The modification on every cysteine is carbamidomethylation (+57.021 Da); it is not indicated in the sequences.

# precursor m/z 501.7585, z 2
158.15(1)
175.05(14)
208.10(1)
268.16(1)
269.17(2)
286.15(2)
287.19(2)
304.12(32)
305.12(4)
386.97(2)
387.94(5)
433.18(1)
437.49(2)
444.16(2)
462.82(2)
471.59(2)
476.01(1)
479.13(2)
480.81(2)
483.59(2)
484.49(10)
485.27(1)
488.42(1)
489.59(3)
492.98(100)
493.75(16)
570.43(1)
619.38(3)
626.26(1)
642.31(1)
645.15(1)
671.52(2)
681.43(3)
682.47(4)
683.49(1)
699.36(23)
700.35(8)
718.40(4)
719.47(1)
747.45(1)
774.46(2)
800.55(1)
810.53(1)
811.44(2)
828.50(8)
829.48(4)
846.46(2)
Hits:
1) QRVWEER (very high)
Modifications: none | Formula: C43H67N15O13 | Mass error: -1.8 ppm | Intensity explained: 71% | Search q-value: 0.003 | Protein match: Uncharacterized protein (Tb10.389.1710, Q389D7) | Stretches of unproven order: Q1-R2, W4-E5
Labelled peaks: 175.05 is y1, 304.12 is y2, 492.98 is precursor-18^2, 619.38 is y4, 681.43 is b5-18, 682.47 is b5-17, 683.49 is b5-17 13C, 699.36 is b5, 700.35 is b5 13C, 718.40 is y5, 719.47 is y5 13C, 828.50 is b6, 829.48 is b6 13C

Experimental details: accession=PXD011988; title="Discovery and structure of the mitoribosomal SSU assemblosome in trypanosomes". The sample comes from Trypanosoma brucei brucei TREU927. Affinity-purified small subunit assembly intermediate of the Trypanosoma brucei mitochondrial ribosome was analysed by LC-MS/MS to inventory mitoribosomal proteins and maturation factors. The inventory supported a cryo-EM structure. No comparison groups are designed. The sample: strain: TREU927; material: affinity-purified mitoribosomal small subunit assembly intermediate. Digestion: trypsin. What were the spectra measured on? LTQ Orbitrap Elite. The fragment scans are low resolution (about ±0.5 m/z).